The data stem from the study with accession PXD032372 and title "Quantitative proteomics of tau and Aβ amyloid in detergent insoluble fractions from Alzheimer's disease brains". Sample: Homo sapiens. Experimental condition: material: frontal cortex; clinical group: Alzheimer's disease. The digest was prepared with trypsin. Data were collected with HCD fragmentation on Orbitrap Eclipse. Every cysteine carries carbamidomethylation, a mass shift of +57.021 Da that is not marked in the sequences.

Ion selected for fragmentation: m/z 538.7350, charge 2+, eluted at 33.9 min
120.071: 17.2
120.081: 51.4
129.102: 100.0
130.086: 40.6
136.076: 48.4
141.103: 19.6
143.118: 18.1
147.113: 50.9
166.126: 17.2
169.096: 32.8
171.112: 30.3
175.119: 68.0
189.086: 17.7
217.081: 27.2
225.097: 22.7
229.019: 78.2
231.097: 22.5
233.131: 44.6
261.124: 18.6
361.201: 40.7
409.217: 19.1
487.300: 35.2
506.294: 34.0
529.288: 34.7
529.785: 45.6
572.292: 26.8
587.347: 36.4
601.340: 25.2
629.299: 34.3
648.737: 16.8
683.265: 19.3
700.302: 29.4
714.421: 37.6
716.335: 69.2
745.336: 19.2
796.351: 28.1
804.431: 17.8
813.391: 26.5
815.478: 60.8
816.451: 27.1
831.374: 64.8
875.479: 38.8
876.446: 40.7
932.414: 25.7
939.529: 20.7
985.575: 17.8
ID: GSTDSGYFSR (secure, 99%)
Mods: none; Chemical formula: C45H65N13O18; Theoretical neutral mass: 1075.4571 Da; Intensity explained: 25%; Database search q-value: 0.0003; Order taken from the database: G1-S2, F8-S9
Fragment matches:
120.071: 17.2 "?"
120.081: 51.4 "imm. F"
129.102: 100.0 "?"
130.086: 40.6 "?"
136.076: 48.4 "imm. Y"
141.103: 19.6 "?"
143.118: 18.1 "?"
147.113: 50.9 "?"
166.126: 17.2 "?"
169.096: 32.8 "?"
171.112: 30.3 "?"
175.119: 68.0 "y1"
189.086: 17.7 "?"
217.081: 27.2 "?"
225.097: 22.7 "?"
229.019: 78.2 "?"
231.097: 22.5 "?"
233.131: 44.6 "?"
261.124: 18.6 "?"
361.201: 40.7 "?"
409.217: 19.1 "y3"
487.300: 35.2 "?"
506.294: 34.0 "?"
529.288: 34.7 "?"
529.785: 45.6 "?"
572.292: 26.8 "y4"
587.347: 36.4 "?"
601.340: 25.2 "?"
629.299: 34.3 "y5"
648.737: 16.8 "?"
683.265: 19.3 "?"
700.302: 29.4 "?"
714.421: 37.6 "?"
716.335: 69.2 "y6"
745.336: 19.2 "?"
796.351: 28.1 "?"
804.431: 17.8 "?"
813.391: 26.5 "?"
815.478: 60.8 "?"
816.451: 27.1 "?"
831.374: 64.8 "y7"
875.479: 38.8 "?"
876.446: 40.7 "?"
932.414: 25.7 "y8"
939.529: 20.7 "?"
985.575: 17.8 "?"